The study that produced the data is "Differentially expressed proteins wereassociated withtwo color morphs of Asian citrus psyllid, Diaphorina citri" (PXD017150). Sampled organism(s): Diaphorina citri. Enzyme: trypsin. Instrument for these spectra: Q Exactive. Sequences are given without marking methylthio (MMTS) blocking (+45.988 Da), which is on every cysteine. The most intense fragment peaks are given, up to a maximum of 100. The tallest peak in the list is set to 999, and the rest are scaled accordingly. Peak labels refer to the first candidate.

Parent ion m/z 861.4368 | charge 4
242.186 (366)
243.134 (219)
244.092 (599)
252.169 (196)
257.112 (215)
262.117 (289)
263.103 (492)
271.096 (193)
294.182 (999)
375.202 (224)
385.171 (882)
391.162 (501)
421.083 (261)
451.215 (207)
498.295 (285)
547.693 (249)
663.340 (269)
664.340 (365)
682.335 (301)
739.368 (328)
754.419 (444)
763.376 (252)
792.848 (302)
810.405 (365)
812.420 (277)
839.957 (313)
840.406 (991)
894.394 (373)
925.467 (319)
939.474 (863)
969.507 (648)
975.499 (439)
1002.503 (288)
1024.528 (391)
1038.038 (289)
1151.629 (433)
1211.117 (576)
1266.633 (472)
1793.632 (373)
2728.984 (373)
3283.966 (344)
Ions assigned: 294.18 y2 +FK, 739.37 y6, 840.41 y7 +T, 939.47 y8 +V, 1151.63 y10 +LV, 1266.63 y11 +D, 754.42 y13++ +IK, 969.51 y17++, 1211.12 y22++, 263.10 b2 +FD, 391.16 b3 +Q, 894.39 b7, 242.19 int(LK), 244.09 int(DQ), 262.12 int(NF), 375.20 int(NFL), 385.17 int(PSEA)
Call: FDQENFLKPSEAVSLDDIKDLVVTSKDDFK
Reliability: 90%
Next best: none
Monoisotopic mass: 3441.7191 Da
Mass error: -0.3 ppm
Explained intensity: 57%
Taxon: Diaphorina citri
Neutral mass: 3441.718 Da
Stretches of unproven order: F1-D2, E4-L7, P9-V13, S14-D17, I18-K19, L21-V22, S25-D28, F29-K30